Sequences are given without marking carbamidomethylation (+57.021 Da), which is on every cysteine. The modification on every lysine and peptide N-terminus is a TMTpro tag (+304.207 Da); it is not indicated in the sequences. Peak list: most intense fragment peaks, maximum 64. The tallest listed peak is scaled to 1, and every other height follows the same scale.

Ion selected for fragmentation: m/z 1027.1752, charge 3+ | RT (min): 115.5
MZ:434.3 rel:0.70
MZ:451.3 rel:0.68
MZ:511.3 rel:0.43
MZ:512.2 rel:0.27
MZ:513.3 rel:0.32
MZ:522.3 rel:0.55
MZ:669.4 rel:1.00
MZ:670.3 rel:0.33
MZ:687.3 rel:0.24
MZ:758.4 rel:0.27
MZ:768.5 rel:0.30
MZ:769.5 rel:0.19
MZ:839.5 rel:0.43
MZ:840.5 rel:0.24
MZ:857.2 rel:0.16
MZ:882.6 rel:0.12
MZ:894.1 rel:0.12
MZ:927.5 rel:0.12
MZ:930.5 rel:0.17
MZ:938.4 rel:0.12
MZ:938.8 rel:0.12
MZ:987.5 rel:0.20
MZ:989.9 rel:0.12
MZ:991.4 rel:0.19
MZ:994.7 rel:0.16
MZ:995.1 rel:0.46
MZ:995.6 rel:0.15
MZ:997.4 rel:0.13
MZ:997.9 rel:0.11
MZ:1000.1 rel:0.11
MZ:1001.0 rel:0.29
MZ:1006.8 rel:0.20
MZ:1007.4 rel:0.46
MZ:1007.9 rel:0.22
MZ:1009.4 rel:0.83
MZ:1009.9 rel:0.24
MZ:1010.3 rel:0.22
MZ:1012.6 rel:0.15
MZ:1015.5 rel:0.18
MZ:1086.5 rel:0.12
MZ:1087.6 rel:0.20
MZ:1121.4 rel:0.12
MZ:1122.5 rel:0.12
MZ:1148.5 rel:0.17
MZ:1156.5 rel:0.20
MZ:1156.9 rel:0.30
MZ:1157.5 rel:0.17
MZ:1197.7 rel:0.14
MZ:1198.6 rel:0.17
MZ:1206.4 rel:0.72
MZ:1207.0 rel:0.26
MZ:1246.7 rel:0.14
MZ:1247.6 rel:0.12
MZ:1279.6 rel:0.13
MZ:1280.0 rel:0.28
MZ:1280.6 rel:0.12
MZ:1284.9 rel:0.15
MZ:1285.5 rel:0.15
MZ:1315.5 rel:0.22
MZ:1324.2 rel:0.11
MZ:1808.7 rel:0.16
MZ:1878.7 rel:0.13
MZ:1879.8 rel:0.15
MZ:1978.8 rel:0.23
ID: EPGVAGGDVCSSDSFNEDIAVFAK, 0.90
Mods: only the fixed ones | Molecular formula: C121[13C]14H209N29[15N]4O46S | Precursor error: -2.1 ppm | Intensity explained: 49% | Backbone bonds with an ion: 11 of 23 | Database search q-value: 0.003 | From protein: Homeobox protein Meis2 (MEIS2, O14770) | Neutral mass: 3078.504 Da
Fragment ions:
434.3 b(1)+
451.3 y(1)+
513.3 b(2)-H2O+
522.3 y(2)+
669.4 y(3)+
670.3 y(3)+ iso1
687.3 b(4)+
758.4 b(5)+
768.5 y(4)+
769.5 y(4)+ iso1
839.5 y(5)+
840.5 y(5)+ iso1
987.5 b(8)+
997.4 y(15)++
1007.4 b(17)++
1086.5 b(9)+
1121.4 b(19)++
1156.9 b(20)++
1206.4 b(21)++
1246.7 y(21)++ or b(10)+
1280.0 b(22)++
1315.5 b(23)++ or b(11)-H2O+

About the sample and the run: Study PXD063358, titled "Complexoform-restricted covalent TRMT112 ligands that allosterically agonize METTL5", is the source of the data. organism=Homo sapiens. Chemical proteomic (activity-based protein profiling) study of bicyclopyrrolidine acrylamide stereoprobes to find proteins they engage stereoselectively in human cancer cells, leading to a TRMT112 ligand that acts only in the METTL5 complex. These runs are fractions of one TMT multiplex from protein-directed ABPP in Ramos cells pretreated with non-alkyne competitors or DMSO and then with stereomatched alkyne probes. Peptides were generated by digestion with trypsin. Peptide fragmentation: CID. Fragment m/z values are accurate only to about 0.5.